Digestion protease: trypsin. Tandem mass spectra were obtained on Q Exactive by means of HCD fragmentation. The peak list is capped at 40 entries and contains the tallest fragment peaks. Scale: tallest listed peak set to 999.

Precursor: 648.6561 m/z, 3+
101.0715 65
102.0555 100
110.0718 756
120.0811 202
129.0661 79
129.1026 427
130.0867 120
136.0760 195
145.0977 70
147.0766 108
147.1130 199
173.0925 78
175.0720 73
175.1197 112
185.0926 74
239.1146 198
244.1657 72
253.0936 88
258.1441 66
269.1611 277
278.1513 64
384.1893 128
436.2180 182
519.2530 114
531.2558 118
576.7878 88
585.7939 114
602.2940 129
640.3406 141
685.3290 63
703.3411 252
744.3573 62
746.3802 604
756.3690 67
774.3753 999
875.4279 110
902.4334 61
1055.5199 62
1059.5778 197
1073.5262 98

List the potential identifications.
SSTSRPSAPPTTATAFDHL
Estimated probability: 99%

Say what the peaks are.
269.1611 [y2] | 384.1893 [y3] | 531.2558 [y4] | 602.2940 [y5] | 875.4279 [y8] | 1073.5262 [y10] | 175.0720 [b2] | 519.2530 [b5] | 703.3411 [b7] | 774.3753 [b8] | 436.2180 [b9^2] | 585.7939 [b12^2] | 1055.5199 [y10-H2O] | 685.3290 [b7-H2O] | 756.3690 [b8-H2O] | 576.7878 [b12-H2O^2] | 147.0766 [a2] | 746.3802 [a8] | 145.0977 [TA-CO internal] | 173.0925 [TA internal] | 185.0926 [PS internal] | 253.0936 [DH internal] | 110.0718 [immonium H] | 120.0811 [immonium F]

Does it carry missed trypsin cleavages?
No missed sites.

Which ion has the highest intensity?
The signal at m/z 774.3753 is annotated b8: the first 8 residues (SSTSRPSA), charge 1+.

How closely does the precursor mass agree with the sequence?
Since the calculated m/z is 648.6534, the error works out to +4.1 ppm.